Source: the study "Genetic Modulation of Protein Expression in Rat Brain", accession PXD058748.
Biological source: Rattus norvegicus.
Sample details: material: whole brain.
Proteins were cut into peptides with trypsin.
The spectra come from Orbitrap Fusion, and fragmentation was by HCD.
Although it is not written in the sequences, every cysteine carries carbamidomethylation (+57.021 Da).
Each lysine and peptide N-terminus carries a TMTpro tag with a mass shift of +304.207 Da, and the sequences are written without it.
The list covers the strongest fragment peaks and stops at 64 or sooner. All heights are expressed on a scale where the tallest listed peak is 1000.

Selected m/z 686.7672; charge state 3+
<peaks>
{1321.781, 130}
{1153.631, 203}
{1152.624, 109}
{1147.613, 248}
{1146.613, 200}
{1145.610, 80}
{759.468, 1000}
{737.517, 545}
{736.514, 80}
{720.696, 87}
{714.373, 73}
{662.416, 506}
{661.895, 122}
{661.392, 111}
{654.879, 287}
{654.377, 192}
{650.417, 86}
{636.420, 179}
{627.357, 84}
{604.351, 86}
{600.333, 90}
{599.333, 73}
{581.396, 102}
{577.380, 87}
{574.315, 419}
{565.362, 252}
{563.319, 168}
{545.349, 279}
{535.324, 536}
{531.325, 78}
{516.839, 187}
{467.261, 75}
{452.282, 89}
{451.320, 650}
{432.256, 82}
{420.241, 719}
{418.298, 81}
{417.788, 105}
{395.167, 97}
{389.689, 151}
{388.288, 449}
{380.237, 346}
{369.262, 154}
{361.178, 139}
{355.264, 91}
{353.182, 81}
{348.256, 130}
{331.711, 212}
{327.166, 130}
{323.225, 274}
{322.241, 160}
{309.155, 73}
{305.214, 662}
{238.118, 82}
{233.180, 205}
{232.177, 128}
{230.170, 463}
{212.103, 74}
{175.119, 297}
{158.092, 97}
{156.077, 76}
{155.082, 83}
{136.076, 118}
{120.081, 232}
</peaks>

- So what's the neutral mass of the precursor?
  Take the m/z, subtract 1.00728, multiply what remains by 3, and you get 2057.280 Da.

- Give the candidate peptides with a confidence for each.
  KPPTGPLPPNK [0.99]

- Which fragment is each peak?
  intact tag = 305.214, internal PPN = 309.155, y3 2+ = 331.711, internal PPTG = 353.182, b1 2+ = 369.262, y4 2+ = 380.237, b2 2+ = 417.788, y1 = 451.320, b4 2+ = 516.839, b5 2+ = 545.349, internal PPTGPL = 563.319, y2 = 565.362, y9-NH3 2+ = 604.351, b7 2+ = 650.417, y10 2+ = 661.392, y10 2+ iso1 = 661.895, y3 = 662.416, b1 = 737.517, y4 = 759.468, y10 = 1321.781

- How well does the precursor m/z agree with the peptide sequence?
  The theoretical value, m/z 686.7679, yields a relative error of -1.0 ppm.